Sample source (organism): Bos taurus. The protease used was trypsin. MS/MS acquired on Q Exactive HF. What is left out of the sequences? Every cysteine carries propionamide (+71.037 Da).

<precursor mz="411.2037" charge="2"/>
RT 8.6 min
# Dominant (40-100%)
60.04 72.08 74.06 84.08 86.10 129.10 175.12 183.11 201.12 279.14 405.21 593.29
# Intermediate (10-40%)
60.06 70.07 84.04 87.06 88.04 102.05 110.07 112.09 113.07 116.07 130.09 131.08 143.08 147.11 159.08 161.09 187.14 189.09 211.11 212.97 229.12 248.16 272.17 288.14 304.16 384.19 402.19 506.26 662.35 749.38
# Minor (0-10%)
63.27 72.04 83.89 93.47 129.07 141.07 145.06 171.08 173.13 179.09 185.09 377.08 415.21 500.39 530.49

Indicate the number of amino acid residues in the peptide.
It contains 7 residues.

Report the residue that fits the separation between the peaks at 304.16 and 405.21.
The difference is 101.05, which corresponds to threonine (T), residue mass 101.05.

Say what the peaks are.
y1+ +R = 175.12, y2+ +E = 304.16, y3+ +T = 405.21, y4+ +T = 506.26, y5+ +S = 593.29, b2+ +EV = 229.12, y5-H2O++ = 288.14, b2-H2O+ = 211.11, a1+ = 102.05, a2+ = 201.12, immonium S = 60.04, immonium V = 72.08, immonium T = 74.06, immonium E-H2O = 84.04, immonium R-NH3 = 112.09

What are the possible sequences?
EVSTTER (prob. 0.95)

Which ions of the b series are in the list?
b2.